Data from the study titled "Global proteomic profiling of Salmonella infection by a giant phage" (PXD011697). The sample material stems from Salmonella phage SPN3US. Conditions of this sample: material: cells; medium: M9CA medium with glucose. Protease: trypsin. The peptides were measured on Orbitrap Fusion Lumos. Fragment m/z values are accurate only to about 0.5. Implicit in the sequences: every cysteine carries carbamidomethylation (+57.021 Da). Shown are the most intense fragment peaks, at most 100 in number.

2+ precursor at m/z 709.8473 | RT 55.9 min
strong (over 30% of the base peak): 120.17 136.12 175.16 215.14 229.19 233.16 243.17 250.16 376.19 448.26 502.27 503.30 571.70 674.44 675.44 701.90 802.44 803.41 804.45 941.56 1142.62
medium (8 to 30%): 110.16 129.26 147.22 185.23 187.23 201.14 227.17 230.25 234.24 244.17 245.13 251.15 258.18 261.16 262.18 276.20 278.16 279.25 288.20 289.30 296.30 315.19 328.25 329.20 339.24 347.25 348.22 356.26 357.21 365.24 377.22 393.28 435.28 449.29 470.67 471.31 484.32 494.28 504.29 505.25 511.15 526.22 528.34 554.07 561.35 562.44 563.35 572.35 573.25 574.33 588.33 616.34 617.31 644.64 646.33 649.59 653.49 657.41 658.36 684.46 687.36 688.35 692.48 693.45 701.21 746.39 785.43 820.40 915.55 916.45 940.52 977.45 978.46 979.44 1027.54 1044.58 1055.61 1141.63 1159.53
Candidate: NYSNHELIAAMR [secure, 99%]
Calculated mass: 1417.6772 Da | Share of listed intensity explained: 26% | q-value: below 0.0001 | Species: Salmonella phage | Residues the ladder does not order: N1-Y2, A10-M11
Ions assigned: 110.16 [imm H] | 136.12 [imm Y] | 175.16 [y1] | 250.16 [a2] | 261.16 [b2-NH3] | 278.16 [b2] | 288.20 [y2-H2O] | 347.25 [b3-H2O] | 365.24 [b3] | 377.22 [y3] | 448.26 [y4] | 449.29 [y4 iso1] | 561.35 [y5] | 588.33 [a5] | 616.34 [b5] | 657.41 [y6-NH3] | 674.44 [y6] | 785.43 [y7-H2O] | 803.41 [y7] | 804.45 [y7 iso1] | 940.52 [y8] | 1141.63 [y10]